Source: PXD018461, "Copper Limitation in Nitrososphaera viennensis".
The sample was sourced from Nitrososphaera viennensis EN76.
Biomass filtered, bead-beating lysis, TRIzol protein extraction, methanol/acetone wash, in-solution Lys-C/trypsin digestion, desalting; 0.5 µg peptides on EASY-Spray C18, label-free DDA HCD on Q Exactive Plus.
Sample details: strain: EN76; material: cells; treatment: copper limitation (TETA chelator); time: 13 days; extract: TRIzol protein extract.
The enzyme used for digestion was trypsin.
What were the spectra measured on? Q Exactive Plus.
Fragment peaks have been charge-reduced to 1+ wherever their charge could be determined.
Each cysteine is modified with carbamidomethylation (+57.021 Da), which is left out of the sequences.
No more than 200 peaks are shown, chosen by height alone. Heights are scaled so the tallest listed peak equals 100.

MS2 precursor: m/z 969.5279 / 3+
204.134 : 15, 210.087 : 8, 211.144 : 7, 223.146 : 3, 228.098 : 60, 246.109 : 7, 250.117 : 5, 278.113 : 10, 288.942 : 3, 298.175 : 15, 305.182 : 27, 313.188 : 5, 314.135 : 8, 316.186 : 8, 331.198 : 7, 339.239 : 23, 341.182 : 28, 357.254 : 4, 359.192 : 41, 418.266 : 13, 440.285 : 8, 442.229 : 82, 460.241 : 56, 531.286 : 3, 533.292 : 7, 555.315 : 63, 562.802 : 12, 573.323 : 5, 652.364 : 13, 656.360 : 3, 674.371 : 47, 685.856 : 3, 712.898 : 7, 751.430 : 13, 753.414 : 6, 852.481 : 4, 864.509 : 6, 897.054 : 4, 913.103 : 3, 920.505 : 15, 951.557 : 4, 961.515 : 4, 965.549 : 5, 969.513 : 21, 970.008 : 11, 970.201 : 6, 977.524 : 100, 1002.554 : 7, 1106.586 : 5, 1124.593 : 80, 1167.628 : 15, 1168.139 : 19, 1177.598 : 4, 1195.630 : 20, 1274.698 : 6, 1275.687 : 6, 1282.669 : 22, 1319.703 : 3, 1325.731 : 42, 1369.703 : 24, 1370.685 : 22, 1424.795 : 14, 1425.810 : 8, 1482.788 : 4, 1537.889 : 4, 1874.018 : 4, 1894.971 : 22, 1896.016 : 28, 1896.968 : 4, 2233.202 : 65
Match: [Carbamyl]-TTLTLTPLKPTDVLSSAFGGTTKDITGK
Conf.: probable, 90%
Mods: carbamylation on the N-terminus | Formula: C128H216N32O44 | Calculated mass: 2905.5648 Da | Protein match: Uncharacterized protein (NVIE_016740, A0A060HS03) | Organism: Nitrososphaera viennensis
Identified fragments:
204.134	y_2
305.182	y_3
418.266	y_4
533.292	y_5
331.198	y_6++
920.505	y_9
977.524	y_10
1124.593	y_11
562.802	y_11++
1195.630	y_12
1282.669	y_13
1369.703	y_14
1482.788	y_15
1894.971	y_19
2233.202	y_22
1167.628	y_23++
1274.698	y_25++
246.109	b_2
359.192	b_3
460.241	b_4
573.323	b_5
674.371	b_6
1325.731	b_12
1424.795	b_13
712.898	b_13++
1537.889	b_14
1106.586	y_11-H2O
228.098	b_2-H2O
341.182	b_3-H2O
442.229	b_4-H2O
555.315	b_5-H2O
656.360	b_6-H2O
753.414	b_7-H2O
211.144	PL internal
298.175	TLT-H2O internal
314.135	PTD internal
316.186	TLT internal
339.239	PLK internal
440.285	TPLK internal
652.364	PLKPTD internal
1168.139	y_23++ isotope
1425.810	b_13 isotope